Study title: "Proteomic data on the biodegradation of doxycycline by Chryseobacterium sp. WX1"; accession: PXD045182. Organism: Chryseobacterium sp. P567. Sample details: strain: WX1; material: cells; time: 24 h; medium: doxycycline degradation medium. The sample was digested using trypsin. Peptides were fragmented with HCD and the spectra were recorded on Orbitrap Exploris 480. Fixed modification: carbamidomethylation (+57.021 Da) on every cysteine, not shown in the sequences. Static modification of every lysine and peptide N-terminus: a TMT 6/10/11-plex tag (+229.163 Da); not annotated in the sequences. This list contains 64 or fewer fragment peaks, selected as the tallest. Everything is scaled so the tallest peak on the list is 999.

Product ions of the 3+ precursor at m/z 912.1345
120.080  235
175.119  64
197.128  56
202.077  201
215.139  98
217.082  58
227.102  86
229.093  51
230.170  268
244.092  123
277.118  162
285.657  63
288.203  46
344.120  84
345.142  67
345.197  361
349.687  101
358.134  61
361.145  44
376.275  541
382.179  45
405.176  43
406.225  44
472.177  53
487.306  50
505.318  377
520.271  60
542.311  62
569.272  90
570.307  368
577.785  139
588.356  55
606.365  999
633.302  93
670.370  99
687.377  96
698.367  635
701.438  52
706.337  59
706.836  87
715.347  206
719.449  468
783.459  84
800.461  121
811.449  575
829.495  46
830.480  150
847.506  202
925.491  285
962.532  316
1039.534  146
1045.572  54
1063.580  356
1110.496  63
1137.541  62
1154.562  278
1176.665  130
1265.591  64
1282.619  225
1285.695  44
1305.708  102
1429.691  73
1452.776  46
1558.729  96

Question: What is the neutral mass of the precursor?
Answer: 2733.382 Da, the result of (m/z minus 1.00728) times 3.

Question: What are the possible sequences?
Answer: DPQQLNNDQFELTDQLTEK [very high, 99%]

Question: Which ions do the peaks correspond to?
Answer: 606.365: y3; 698.367: b4; 811.449: b5; 376.275: y1; 719.449: y4; 505.318: y2; 570.307: b3; 345.197: b1; 1063.580: y7; 962.532: y6; 925.491: b6; 1154.562: b8; 230.170: whole tag; 120.080: immonium F; 1282.619: b9; 847.506: y5; 277.118: internal-FE; 830.480: y5-NH3; 1039.534: b7; 1176.665: y8; 244.092: internal-DQ; 1305.708: y9; 670.370: a4; 215.139: internal-LT; 1558.729: b11; 344.120: internal-NND; 783.459: a5; 1429.691: b10; 345.142: internal-TDQ; 1265.591: b9-NH3; 542.311: a3; 1137.541: b8-NH3; 358.134: internal-NDQ; 217.082: internal-TD; 197.128: internal-LT-H2O; 588.356: y3-H2O; 1045.572: y7-H2O; 472.177: internal-NNDQ; 701.438: y4-H2O; 229.093: internal-NN; 487.306: y2-H2O; 829.495: y5-H2O; 1452.776: y10; 405.176: internal-QFE

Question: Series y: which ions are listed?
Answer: y1, y2, y3, y4, y5, y6, y7, y8, y9 and y10.